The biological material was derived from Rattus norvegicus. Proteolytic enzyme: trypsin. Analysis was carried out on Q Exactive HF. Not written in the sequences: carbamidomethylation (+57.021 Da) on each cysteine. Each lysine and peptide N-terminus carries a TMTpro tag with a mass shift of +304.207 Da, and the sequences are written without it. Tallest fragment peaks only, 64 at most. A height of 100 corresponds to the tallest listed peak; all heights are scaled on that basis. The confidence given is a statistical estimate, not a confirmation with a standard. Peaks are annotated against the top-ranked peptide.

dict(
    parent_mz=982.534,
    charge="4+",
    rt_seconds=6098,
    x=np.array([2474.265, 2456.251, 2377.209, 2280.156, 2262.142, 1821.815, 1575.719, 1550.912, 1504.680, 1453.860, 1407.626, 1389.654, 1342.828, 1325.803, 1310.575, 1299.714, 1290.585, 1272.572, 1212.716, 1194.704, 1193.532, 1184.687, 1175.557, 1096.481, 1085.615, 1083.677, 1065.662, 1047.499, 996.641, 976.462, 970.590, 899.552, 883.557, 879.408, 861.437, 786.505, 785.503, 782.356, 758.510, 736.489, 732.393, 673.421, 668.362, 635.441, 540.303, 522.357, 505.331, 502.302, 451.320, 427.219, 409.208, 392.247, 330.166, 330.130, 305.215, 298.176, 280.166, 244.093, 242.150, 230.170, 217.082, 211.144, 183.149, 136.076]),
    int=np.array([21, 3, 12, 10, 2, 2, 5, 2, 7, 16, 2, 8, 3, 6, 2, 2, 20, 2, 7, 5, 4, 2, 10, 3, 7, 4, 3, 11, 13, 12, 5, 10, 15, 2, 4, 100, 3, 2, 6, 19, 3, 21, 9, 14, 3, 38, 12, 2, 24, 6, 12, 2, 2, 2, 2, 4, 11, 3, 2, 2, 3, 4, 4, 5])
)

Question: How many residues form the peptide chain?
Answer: It has 31 residues.

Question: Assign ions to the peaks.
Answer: 136.076 = imm(Y), 183.149 = internal LP-CO, 211.144 = internal LP, 217.082 = internal SE, 242.150 = internal LQ, 244.093 = internal QD, 280.166 = internal PLS-H2O, 298.176 = internal PLS, 305.215 = cleaved tag, 330.130 = internal DVD, 330.166 = internal LSE, 392.247 = b1, 427.219 = internal PLSE, 451.320 = y1, 502.302 = internal PPPPL, 505.331 = b2, 522.357 = y2, 540.303 = internal PLSEL, 635.441 = y3, 668.362 = internal PLSELQ, 673.421 = b4, 736.489 = y4, 758.510 = a5, 786.505 = b5, 883.557 = b6, 899.552 = y5, 970.590 = y6, 996.641 = b7, 1065.662 = b8-H2O, 1083.677 = b8, 1085.615 = y7, 1184.687 = y8, 1194.704 = b9-H2O, 1212.716 = b9, 1299.714 = y9, 1325.803 = b10, 1453.860 = b11, 1550.912 = b12, 2262.142 = y18-H2O, 2280.156 = y18, 2377.209 = y19, 2456.251 = y20-H2O, 2474.265 = y20

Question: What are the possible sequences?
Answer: SLPALPLSELQPPPPLTEEDAQDVDAYTLAK
Chance of being right: 0.99
Other candidates: n/a

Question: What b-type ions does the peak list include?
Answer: b1, b2, b4, b5, b6, b7, b8, b9, b10, b11 and b12.

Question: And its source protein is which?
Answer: Cell division cycle 23 (Cdc23, A0A8I6AB31), residues 61 to 91.

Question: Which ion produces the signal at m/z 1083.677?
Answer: Identity of m/z 1083.677: b8 - the first 8 residues (SLPALPLS), charge 1+.